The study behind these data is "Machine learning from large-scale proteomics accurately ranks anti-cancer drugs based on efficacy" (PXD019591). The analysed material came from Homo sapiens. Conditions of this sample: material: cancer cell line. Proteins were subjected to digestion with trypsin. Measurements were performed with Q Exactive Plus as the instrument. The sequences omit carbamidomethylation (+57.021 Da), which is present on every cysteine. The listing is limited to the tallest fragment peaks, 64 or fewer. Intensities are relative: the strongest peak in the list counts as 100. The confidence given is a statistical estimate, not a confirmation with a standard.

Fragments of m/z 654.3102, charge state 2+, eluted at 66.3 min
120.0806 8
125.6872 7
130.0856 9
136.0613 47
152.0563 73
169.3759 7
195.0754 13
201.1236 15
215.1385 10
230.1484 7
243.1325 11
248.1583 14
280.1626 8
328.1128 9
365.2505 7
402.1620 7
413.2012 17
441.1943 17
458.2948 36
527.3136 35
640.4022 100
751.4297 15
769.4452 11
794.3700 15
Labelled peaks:
ion	m/z
y(2)+ +TK	248.1583
y(4)+ +PL	458.2948
b(3)+ +(-17.03)-QTD	328.1128
b(4)+ +L	441.1943
y(1)-NH3+	130.0856
y(2)-H2O+	230.1484
y(5)-H3PO4+	527.3136
y(6)-H3PO4+	640.4022
y(7)-H3PO4+	769.4452
b(2)-H2O+	195.0754
a(4)+	413.2012
internal LT	215.1385
internal LE	243.1325
Best match: (-17.03)-QTDLELS(+79.97)PLTK
Match confidence: 99%
Modifications: cyclisation to pyroglutamate on the N-terminus and phosphorylation on S7 | Elemental formula: C54H91N12O23P | Theoretical neutral mass: 1306.6058 Da | Precursor mass error: +0.1 ppm | Intensity explained: 58% | Bond coverage: 4 of 10 | Protein match: Spindle and kinetochore-associated protein 2 (SKA2, Q8WVK7) | Location: 95-105 | Species: Homo sapiens | Precursor neutral mass: 1306.606 Da | Order taken from the database: Q1-D3, E5-S7, P8-L9, T10-K11